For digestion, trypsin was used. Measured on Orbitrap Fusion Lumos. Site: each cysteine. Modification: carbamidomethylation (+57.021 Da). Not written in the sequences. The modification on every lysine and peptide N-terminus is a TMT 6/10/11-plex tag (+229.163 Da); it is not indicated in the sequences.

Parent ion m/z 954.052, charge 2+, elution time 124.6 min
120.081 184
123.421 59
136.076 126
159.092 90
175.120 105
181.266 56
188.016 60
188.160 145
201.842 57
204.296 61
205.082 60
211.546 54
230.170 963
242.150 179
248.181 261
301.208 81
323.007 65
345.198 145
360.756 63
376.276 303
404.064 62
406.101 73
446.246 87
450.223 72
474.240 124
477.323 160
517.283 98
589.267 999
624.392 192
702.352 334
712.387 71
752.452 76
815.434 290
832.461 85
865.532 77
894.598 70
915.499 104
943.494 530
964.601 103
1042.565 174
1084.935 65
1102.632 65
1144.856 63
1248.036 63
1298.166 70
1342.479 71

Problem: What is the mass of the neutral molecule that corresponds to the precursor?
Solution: The expression (m/z − 1.00728) × 2 evaluates to 1906.089 Da.

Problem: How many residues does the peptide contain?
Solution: Number of residues: 12.

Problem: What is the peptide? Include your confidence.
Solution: DEDILQVLQFTK 0.99

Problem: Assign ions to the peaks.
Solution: 120.08 F immonium, 230.17 whole tag, 242.15 int(LQ), 345.20 b1, 376.28 y1, 446.25 a2, 474.24 b2, 477.32 y2, 589.27 b3, 624.39 y3, 702.35 b4, 752.45 y4, 815.43 b5, 865.53 y5, 915.50 a6, 943.49 b6, 964.60 y6, 1042.57 b7

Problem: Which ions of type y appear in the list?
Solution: y1, y2, y3, y4, y5 and y6.